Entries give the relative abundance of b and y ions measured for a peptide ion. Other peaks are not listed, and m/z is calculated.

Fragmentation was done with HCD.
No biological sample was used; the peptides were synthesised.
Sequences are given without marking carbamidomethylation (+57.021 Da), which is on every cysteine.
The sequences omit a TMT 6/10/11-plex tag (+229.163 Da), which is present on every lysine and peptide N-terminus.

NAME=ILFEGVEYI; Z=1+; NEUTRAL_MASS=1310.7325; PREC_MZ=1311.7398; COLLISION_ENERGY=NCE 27
(1180.645 679) = b8 / (1017.582 999) = b7
(969.493 50) = y8 / (888.539 889) = b6
(856.409 30) = y7 / (789.471 400) = b5
(732.449 689) = b4 / (603.407 400) = b3
(456.338 410) = b2 / (343.254 310) = b1
END

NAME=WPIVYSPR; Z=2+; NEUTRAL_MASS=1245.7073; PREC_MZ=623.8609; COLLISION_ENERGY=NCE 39
(975.550 40) = b6 / (888.518 100) = b5
(831.472 999) = y7 / (734.420 70) = y6
(725.455 300) = b4 / (626.386 300) = b3
(621.336 120) = y5 / (522.267 100) = y4
(513.302 50) = b2 / (416.250 549) = b1
(359.204 110) = y3 / (272.172 220) = y2
(175.119 210) = y1
END

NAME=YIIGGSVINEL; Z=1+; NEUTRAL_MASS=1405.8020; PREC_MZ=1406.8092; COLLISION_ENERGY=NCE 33
(1275.715 210) = b10 / (1146.672 230) = b9
(1032.629 420) = b8 / (1014.583 20) = y10
(919.545 699) = b7 / (820.477 919) = b6
(733.445 290) = b5 / (676.423 320) = b4
(619.402 779) = b3 / (506.318 999) = b2
(393.234 669) = b1 / (375.187 20) = y3
END

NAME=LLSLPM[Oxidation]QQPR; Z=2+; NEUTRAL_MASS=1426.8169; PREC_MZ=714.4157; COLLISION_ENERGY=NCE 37
(1156.660 20) = b8 / (1085.577 70) = y9
(1028.601 20) = b7 / (972.493 60) = y8
(900.543 40) = b6 / (885.461 20) = y7
(772.377 80) = y6 / (753.507 50) = b5
(656.454 999) = b4 / (543.370 839) = b3
(528.289 140) = y4 / (456.338 480) = b2
(400.230 70) = y3 / (386.692 10) = y6++
(343.254 899) = b1 / (272.172 300) = y2
(175.119 100) = y1
END